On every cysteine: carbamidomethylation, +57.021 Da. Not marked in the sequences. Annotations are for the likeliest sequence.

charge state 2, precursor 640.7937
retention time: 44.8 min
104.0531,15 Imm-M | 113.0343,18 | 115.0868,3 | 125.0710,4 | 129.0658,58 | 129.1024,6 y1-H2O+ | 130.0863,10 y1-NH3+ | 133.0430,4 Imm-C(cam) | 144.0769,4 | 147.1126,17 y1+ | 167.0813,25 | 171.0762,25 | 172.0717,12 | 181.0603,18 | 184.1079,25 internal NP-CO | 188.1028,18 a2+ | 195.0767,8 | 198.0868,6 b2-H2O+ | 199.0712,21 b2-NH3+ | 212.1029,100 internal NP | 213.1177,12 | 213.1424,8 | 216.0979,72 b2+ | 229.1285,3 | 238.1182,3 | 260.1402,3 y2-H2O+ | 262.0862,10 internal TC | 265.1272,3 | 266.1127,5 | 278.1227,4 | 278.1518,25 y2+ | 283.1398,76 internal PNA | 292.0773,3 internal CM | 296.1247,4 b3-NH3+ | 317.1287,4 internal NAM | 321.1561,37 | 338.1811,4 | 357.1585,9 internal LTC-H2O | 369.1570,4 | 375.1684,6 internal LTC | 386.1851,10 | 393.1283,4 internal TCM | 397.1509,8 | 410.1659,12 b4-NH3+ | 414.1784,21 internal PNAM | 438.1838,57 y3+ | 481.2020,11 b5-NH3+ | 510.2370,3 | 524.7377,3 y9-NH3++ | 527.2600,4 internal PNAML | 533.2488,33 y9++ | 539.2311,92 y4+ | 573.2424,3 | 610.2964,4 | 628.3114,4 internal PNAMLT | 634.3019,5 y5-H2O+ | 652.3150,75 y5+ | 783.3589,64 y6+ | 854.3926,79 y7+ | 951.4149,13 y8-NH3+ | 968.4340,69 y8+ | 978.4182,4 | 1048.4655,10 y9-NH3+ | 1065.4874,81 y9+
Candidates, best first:
1. TNPNAMLTCMK: 99%
Intensity explained: 79%
Source protein: phosphoenolpyruvate carboxykinase (GTP) (DPMN_174514, A0A9D4E6I1)
Position in protein: 364-374
Neutral mass: 1279.573 Da
Order not fixed by the main ion series: T1-N2

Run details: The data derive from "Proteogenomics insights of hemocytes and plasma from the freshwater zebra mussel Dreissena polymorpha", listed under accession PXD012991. The sample was prepared from Dreissena polymorpha. The protein sample was treated with trypsin for digestion. Spectra from Q Exactive.